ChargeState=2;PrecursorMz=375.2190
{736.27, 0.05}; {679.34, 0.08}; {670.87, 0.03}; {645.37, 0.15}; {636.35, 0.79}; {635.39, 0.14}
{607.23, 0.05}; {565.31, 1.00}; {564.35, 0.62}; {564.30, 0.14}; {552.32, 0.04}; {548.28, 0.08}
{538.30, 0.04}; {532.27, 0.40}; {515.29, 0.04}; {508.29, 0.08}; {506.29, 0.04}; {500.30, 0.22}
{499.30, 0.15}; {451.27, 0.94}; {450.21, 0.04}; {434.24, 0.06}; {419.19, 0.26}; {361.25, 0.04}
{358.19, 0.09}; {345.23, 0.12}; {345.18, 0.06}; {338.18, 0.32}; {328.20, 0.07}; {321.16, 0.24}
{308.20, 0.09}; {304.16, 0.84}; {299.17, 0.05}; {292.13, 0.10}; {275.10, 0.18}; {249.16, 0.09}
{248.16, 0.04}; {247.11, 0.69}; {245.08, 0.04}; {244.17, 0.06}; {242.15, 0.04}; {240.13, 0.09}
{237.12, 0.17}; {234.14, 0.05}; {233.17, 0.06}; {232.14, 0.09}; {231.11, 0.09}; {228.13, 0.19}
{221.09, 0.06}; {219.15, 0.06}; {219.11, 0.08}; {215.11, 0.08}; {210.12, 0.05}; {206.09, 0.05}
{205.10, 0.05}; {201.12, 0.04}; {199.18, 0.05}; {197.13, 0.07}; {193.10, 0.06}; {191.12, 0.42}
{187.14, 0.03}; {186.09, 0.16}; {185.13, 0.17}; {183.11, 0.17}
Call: LAGYIGR - 98%
Modified residues: none; Formula: C34H56N10O9; Theoretical neutral mass: 748.4232 Da; Mass error: +0.4 ppm; Bonds covered: 5 of 6; Species: Saccharomyces cerevisiae; Observed mass: 748.423 Da; Order taken from the database: G6-R7
Peak identities:
y5: 565.31
y6: 636.35
b2: 185.13
y3: 345.23
internal-AGY: 292.13
y2: 232.14
y5-NH3: 548.28
y4: 508.29
y2-NH3: 215.11
y3-NH3: 328.20
b3: 242.15

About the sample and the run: Derived from Saccharomyces cerevisiae. Sample conditions: material: affinity pull-down eluate. The digestion used trypsin. Measurements were performed with Orbitrap Fusion Lumos as the instrument. The peak lists were processed by MaxQuant, which moves fragments of known charge to their 1+ m/z.